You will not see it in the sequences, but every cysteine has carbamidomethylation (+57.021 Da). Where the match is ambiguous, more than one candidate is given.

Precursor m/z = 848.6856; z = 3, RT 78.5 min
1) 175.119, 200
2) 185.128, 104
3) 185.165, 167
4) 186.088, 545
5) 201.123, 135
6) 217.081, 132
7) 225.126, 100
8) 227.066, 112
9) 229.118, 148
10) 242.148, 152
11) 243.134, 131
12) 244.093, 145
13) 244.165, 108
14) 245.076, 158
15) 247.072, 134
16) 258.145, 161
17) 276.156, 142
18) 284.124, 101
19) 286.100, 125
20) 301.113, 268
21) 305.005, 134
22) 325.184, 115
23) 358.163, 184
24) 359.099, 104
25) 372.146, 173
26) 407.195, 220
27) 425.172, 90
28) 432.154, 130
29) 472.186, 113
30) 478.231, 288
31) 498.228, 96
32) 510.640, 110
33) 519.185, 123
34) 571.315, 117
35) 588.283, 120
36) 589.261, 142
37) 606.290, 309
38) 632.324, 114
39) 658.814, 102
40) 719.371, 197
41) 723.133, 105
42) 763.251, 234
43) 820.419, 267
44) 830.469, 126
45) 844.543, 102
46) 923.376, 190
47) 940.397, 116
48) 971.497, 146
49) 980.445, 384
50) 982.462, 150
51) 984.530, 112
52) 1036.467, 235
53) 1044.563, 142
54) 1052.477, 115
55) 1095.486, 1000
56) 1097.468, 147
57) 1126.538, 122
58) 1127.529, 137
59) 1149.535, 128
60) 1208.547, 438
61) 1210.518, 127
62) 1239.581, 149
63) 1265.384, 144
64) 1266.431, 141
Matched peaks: {"185.13": "int. AI", "186.09": "b_2+", "201.12": "int. ID-CO", "217.08": "int. SE", "227.07": "int. ED-H2O", "229.12": "int. ID", "242.15": "int. IQ", "244.09": "int. QD", "245.08": "int. ED", "247.07": "int. DM", "258.15": "y_2-H2O+", "276.16": "y_2+", "301.11": "b_3+", "407.20": "y_3+", "432.15": "b_4+", "478.23": "y_4+", "519.19": "b_5+", "588.28": "y_5-H2O+", "589.26": "y_5-NH3+", "606.29": "y_5+", "719.37": "y_6+", "763.25": "b_7+", "820.42": "y_7+", "940.40": "y_16-NH3++", "980.45": "y_8+", "1095.49": "y_9+", "1208.55": "y_10+"}
Proposed sequence: NADMSEDMQQDAIDCTIQAMEK, 0.99
Molecular formula: C99H162N28O42S4
Theoretical neutral mass: 2543.0284 Da
Error: +2.6 ppm
Explained intensity: 56%
Neutral mass: 2543.035 Da

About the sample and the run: Protease used: trypsin. Instrument: Q Exactive HF-X, HCD.